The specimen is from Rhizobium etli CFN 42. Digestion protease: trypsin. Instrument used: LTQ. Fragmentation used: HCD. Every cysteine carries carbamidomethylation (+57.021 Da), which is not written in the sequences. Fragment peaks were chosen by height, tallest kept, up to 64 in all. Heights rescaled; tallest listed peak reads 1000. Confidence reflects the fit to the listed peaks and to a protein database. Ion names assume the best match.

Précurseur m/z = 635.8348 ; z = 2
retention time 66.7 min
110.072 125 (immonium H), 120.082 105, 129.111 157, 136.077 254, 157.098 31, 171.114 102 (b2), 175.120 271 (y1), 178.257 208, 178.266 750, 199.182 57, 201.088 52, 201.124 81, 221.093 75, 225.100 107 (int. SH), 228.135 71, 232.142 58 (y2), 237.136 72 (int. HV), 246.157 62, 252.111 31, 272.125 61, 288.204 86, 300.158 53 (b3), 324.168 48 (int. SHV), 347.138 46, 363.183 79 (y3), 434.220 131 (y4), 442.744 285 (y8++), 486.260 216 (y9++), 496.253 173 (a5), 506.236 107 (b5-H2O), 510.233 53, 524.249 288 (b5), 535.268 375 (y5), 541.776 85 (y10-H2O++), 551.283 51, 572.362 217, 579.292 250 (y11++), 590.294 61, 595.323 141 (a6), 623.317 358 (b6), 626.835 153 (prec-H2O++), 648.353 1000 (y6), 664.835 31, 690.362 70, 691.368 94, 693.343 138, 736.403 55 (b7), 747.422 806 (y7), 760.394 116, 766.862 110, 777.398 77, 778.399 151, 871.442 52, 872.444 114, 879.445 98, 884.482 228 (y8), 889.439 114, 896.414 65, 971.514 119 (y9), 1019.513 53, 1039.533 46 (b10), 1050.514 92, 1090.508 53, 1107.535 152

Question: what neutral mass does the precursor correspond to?
Evaluating 2 × (m/z − 1.00728) gives 1269.655 Da.

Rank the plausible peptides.
LGESHVLTAMGR, probability 99%

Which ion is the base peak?
The identity of the m/z 648.353 peak is y6: the last 6 residues (LTAMGR), charge 1+.